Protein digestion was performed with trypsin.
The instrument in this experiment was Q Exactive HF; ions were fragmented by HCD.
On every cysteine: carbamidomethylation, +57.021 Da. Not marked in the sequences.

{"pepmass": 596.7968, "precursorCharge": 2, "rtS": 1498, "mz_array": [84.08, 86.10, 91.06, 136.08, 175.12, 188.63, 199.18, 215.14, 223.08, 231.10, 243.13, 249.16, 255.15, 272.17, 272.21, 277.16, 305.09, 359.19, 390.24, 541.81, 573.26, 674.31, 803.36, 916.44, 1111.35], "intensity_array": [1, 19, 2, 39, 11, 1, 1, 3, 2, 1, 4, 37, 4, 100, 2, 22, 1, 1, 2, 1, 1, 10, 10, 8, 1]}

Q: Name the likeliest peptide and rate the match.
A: YLIETEGDPR, secure

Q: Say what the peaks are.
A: y1 = 175.12, y2 = 272.17, y5 = 573.26, y6 = 674.31, y7 = 803.36, y8 = 916.44, b2 = 277.16, b3 = 390.24, y2-NH3 = 255.15, a2 = 249.16, internal IE-CO = 215.14, internal ET = 231.10, internal IE = 243.13, imm. L/I = 86.10, imm. Y = 136.08

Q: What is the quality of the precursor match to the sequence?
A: Referenced to the computed m/z of 596.7959, the error is +1.6 ppm.